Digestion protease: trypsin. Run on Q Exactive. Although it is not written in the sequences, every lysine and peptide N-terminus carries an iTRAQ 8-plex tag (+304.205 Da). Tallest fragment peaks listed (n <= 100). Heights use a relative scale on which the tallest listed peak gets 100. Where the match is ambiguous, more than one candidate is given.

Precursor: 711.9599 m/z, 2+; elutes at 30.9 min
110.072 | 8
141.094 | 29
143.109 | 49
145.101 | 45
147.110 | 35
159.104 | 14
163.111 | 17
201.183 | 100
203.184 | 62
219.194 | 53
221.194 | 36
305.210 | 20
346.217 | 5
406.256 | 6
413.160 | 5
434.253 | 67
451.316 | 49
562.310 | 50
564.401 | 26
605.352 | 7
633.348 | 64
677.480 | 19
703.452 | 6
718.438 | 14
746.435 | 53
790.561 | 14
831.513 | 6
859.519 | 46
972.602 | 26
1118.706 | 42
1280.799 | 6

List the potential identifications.
EQAILLK, 0.98

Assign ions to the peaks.
| m/z | ion |
|---|---|
| 434.253 | b1+ |
| 633.348 | b3+ |
| 746.435 | b4+ |
| 562.310 | b2+ |
| 451.316 | y1+ |
| 859.519 | b5+ |
| 564.401 | y2+ |
| 972.602 | b6+ |
| 305.210 | tag ion |
| 677.480 | y3+ |
| 718.438 | a4+ |
| 790.561 | y4+ |
| 605.352 | a3+ |
| 703.452 | precursor-NH3++ |
| 406.256 | a1+ |

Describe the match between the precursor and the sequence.
A theoretical m/z of 711.9606 puts the error at -1.0 ppm.